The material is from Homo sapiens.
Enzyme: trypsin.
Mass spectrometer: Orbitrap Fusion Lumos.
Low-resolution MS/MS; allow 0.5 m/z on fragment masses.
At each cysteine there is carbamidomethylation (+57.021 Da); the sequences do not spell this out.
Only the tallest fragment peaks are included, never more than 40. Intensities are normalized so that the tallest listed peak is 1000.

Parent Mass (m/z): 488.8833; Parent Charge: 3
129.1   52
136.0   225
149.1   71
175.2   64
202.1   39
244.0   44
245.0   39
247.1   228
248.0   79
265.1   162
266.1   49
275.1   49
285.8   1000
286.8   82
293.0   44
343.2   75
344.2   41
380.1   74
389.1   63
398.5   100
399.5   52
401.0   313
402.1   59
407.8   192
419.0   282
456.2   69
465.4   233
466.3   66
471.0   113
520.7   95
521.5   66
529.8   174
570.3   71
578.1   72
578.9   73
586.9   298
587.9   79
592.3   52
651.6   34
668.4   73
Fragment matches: 175.2 is y1 +R | 570.3 is y5 | 285.8 is y5++ | 343.2 is y6++ +D | 407.8 is y7++ +E | 465.4 is y8++ +D | 529.8 is y9++ +E | 586.9 is y10++ +N | 293.0 is b2 +EY | 520.7 is y9-H2O++ | 275.1 is b2-H2O | 265.1 is a2 | 136.0 is imm Y
Sequence: EYNEDEDPAARR
How sure: almost certain
Modifications: none | Formula: C59H89N19O25 | Theoretical neutral mass: 1463.6277 Da | Error: +0.3 ppm | Bond coverage: 7 of 11 | From protein: Protein Red (IK, Q13123) | Location: 63-74 | Protein's organism: Homo sapiens | Order taken from the database: E1-Y2, P8-R11